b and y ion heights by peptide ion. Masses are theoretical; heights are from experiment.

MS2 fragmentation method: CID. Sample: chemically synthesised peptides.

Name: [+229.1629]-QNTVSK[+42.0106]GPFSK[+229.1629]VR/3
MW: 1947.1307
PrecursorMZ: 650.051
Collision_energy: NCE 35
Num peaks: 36
274.187 3 y2
316.226 3 y3^2
358.229 16 b1
359.742 5 y4^2
433.276 9 y5^2
465.266 3 b6^2
472.272 15 b2
481.803 21 y6^2
493.777 3 b7^2
510.314 24 y7^2
542.303 7 b8^2
573.319 34 b3
595.366 32 y8^2
615.838 31 b9^2
631.445 60 y3
638.882 35 y9^2
659.354 8 b10^2
672.388 35 b4
688.417 22 y10^2
718.477 9 y4
738.940 13 y11^2
759.420 28 b5
795.962 77 y12^2
837.983 21 b11^2
865.546 18 y5
887.517 100 b12^2
929.525 12 b6
962.598 14 y6
986.547 18 b7
1019.620 20 y7
1189.725 3 y8
1230.668 2 b9
1276.757 13 y9
1317.700 2 b10
1375.826 3 y10
1476.874 1 y11

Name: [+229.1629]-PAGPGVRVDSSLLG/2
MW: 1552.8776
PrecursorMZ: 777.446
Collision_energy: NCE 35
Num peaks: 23
398.260 10 b2
432.766 6 b7^2
455.282 8 b3
473.272 2 y9^2
482.301 2 b8^2
539.814 100 b9^2
552.334 1 b4
583.330 6 b10^2
609.356 8 b5
626.846 14 b11^2
683.388 49 b12^2
690.367 2 y7
708.424 10 b6
739.930 86 b13^2
846.468 3 y8
864.525 1 b7
945.536 1 y9
1078.621 2 b9
1099.611 12 y11
1156.632 13 y12
1227.669 4 y13
1252.685 2 b11
1365.769 4 b12

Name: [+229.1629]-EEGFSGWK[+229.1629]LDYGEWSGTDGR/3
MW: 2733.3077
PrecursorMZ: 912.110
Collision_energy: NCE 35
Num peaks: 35
359.213 4 b1
488.255 9 b2
505.237 2 y5
545.277 3 b3
592.269 3 y6
690.372 19 b8^2
692.345 5 b4
746.914 8 b9^2
778.348 16 y7
779.377 9 b5
804.427 97 b10^2
836.399 5 b6
856.926 5 y13^2
885.959 9 b11^2
914.470 2 b12^2
949.965 2 y14^2
964.412 11 y9
978.476 4 y15^2
978.991 36 b13^2
1021.992 3 y16^2
1022.478 8 b7
1072.031 10 b14^2
1095.526 2 y17^2
1115.547 7 b15^2
1124.037 15 y18^2
1127.475 56 y10
1144.057 4 b16^2
1188.558 8 y19^2
1194.581 3 b17^2
1242.502 12 y11
1252.094 100 b18^2
1280.605 12 b19^2
1355.586 5 y12
1379.736 2 b8
1607.847 3 b10